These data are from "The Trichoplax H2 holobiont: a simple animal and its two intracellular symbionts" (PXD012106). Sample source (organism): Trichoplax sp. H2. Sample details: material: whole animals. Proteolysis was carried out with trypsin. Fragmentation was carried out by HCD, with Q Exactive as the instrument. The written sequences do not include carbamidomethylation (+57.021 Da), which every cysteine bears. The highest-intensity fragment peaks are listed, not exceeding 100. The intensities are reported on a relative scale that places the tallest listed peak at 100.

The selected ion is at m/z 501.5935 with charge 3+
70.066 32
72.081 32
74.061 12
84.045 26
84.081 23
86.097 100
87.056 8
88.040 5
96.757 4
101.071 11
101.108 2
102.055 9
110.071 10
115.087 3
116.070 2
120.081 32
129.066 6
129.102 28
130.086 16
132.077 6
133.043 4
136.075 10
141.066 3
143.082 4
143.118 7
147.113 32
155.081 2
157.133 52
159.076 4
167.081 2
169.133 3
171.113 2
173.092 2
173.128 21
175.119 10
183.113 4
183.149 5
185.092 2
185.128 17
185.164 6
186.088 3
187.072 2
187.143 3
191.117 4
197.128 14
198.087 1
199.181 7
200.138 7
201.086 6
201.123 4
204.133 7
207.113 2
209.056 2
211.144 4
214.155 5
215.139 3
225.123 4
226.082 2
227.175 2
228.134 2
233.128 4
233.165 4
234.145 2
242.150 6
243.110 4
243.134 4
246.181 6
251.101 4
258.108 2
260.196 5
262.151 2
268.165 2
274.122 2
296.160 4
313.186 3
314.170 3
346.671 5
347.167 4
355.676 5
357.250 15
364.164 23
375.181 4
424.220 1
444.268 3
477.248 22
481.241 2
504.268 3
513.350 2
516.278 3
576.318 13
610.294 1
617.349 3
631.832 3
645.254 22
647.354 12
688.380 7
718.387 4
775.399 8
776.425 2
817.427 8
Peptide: QLAEGQTGAAVICGK (confidence 99%)
Explained intensity: 47%; Measured neutral mass: 1501.759 Da
Identified fragments:
72.081	imm V
74.061	y_1(2+)
84.045	imm E-H2O
84.081	imm K-NH3
86.097	imm L/I
101.071	a_1
101.108	imm K
102.055	imm E
129.102	y_1-H2O
130.086	y_1-NH3
133.043	imm C(cam)
147.113	y_1
204.133	y_2
214.155	a_2
225.123	b_2-NH3
242.150	b_2
258.108	int. AEG
296.160	b_3-NH3
313.186	b_3
314.170	int. LAE
364.164	y_3
424.220	b_4-H2O
477.248	y_4
481.241	b_5-H2O
576.318	y_5
647.354	y_6
718.387	y_7